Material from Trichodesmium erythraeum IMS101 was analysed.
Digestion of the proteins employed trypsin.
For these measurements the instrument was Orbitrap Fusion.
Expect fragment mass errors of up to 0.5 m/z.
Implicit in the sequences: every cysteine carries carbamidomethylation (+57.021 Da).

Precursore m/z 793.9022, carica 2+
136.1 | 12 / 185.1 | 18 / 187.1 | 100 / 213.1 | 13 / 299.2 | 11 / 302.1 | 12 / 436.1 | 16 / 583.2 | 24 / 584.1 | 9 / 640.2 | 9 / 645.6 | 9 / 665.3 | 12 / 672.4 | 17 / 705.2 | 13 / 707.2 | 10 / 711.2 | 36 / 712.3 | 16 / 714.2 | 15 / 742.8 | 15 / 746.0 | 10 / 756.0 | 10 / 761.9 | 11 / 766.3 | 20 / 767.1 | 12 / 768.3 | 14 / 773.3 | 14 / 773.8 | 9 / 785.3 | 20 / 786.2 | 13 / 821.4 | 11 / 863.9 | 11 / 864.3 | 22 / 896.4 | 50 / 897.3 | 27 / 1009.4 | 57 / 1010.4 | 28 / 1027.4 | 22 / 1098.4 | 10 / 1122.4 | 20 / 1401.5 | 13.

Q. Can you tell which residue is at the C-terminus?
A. It is alanine (A).

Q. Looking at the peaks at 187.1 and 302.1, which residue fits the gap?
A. The step is 115.0; aspartate (D) has residue mass 115.0 and matches it.

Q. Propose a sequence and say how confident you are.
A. ALGGHFQGQLIYDPA [99%]

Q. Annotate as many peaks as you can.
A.
* 136.1 = imm. Y
* 185.1 = b2+
* 187.1 = y2+
* 299.2 = b4+
* 302.1 = y3+
* 436.1 = b5+
* 583.2 = b6+
* 584.1 = b6+ isotope
* 711.2 = b7+
* 712.3 = b7+ isotope
* 768.3 = b8+
* 896.4 = b9+
* 897.3 = b9+ isotope
* 1009.4 = b10+
* 1010.4 = b10+ isotope
* 1122.4 = b11+

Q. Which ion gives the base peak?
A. m/z 187.1 represents y2+, namely the last 2 residues (PA), charge 1+.

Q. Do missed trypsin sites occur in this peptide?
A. None were missed.

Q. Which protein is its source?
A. D-fructose 1,6-bisphosphatase class 2/sedoheptulose 1,7-bisphosphatase (Tery_0948, Q117I5), residues 235 to 249.

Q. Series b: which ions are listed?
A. b2, b4, b5, b6, b7, b8, b9, b10 and b11.